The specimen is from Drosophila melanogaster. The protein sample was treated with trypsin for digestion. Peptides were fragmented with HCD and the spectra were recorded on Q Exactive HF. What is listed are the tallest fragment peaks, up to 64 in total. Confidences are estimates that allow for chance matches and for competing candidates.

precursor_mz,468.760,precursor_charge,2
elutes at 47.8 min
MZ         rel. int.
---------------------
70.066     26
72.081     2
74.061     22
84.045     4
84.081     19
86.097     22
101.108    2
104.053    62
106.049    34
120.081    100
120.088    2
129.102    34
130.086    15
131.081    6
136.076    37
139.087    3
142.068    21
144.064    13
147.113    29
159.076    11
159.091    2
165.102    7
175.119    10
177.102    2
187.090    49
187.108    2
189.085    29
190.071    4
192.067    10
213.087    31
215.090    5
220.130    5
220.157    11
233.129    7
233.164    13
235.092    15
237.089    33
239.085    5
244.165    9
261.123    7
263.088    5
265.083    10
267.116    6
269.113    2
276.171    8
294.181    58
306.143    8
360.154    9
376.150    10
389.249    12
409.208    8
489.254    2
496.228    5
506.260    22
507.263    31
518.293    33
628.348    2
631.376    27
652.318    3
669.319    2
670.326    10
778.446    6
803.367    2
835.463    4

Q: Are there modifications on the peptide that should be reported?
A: No, nothing to report.

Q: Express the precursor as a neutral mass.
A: 935.505 Da, which is the difference m/z − 1.00728 multiplied by 2.

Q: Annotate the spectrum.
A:
74.061 a1
84.045 immonium E-H2O
86.097 immonium L/I
120.081 immonium F
131.081 a2
159.076 b2
175.119 y1
306.143 b3
389.249 y3
518.293 y4
631.376 y5
778.446 y6
835.463 y7

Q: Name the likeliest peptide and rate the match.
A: TGFIETLR
Conf.: almost certain, 99%
Could also be: n/a